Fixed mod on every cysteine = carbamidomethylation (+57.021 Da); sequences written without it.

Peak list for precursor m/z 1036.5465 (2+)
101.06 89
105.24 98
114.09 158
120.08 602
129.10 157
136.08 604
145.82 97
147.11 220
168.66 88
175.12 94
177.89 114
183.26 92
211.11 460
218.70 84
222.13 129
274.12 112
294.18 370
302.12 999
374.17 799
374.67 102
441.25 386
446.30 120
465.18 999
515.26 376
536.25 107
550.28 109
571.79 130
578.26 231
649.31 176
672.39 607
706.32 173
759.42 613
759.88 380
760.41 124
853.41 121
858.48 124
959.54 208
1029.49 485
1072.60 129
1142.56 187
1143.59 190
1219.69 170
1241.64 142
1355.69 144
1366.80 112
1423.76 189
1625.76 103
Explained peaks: 147.11 = y1 +K; 446.30 = y4 +SVL; 672.39 = y6 +PE; 759.42 = y7 +S; 858.48 = y8 +V; 959.54 = y9 +T; 1072.60 = y10 +L; 1219.69 = y11 +F; 1423.76 = y13 +GF; 302.12 = b2 +[Acetyl]-VC; 465.18 = b3 +Y; 578.26 = b4 +I; 649.31 = b5 +A; 706.32 = b6 +G; 853.41 = b7 +F; 129.10 = y1-18; 114.09 = a1; 274.12 = a2; 120.08 = imm F; 136.08 = imm Y
Best hit: [Acetyl]-VCYIAGFFLTVSPESVLK
Reliability: very likely, 90%
PTMs: acetylation on the N-terminus
Chemical formula: C98H150N20O27S
Theoretical neutral mass: 2071.0700 Da
Precursor mass error: +4.1 ppm
Share of listed intensity explained: 55%
Bonds covered: 13 of 17
Source protein: Adenosine kinase (ADK, P55263)
Protein positions: 181-198
Observed mass: 2071.078 Da
Residues the ladder does not order: V1-C2, P13-E14, S15-L17

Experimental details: Sample species: Homo sapiens. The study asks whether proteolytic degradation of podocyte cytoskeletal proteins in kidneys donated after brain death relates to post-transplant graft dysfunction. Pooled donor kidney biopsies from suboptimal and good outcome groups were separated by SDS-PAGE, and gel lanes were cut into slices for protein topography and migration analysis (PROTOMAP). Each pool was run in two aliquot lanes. The sample: run type: fraction series; material: kidney cortex biopsy, pooled; fraction: gel slice 15. Cleavage enzyme: trypsin. Data were collected on Q Exactive HF.